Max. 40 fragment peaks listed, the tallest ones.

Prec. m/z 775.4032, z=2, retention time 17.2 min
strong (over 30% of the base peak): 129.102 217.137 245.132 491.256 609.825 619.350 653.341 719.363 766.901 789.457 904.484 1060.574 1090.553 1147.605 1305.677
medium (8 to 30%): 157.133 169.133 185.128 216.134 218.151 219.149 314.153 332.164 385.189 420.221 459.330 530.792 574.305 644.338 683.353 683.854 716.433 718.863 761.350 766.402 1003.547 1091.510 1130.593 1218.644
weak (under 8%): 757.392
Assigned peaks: 420.22 [y4]; 491.26 [y5]; 619.35 [y6]; 789.46 [y8]; 904.48 [y9]; 1003.55 [y10]; 1060.57 [y11]; 530.79 [y11++]; 1147.61 [y12]; 574.31 [y12++]; 1218.64 [y13]; 609.83 [y13++]; 1305.68 [y14]; 653.34 [y14++]; 718.86 [y15++]; 245.13 [b2]; 332.16 [b3]; 761.35 [b8]; 1130.59 [b12]; 644.34 [y14-H2O++]; 314.15 [b3-H2O]; 385.19 [b4-H2O]; 217.14 [a2]; 766.40 [precursor-H2O++]; 719.36 [y15++ isotope]; 766.90 [precursor-H2O++ isotope]
Matches:
1. LMSASGVDGIKAGTSR, confident, 99%
Mods: none | Formula: C63H112N20O23S | Calculated mass: 1548.7930 Da | Error: -0.7 ppm | Organism: Akkermansia muciniphila | Precursor neutral mass: 1548.792 Da

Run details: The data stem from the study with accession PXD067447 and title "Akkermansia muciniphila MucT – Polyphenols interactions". The sample derives from Akkermansia muciniphila ATCC BAA-835. Recorded for this sample: strain: MucT (ATCC BAA-835); material: cells; medium: basal medium; treatment: vehicle control; time: 12 h. Proteins were proteolysed with trypsin. Run on Orbitrap Exploris 480, fragmented with HCD.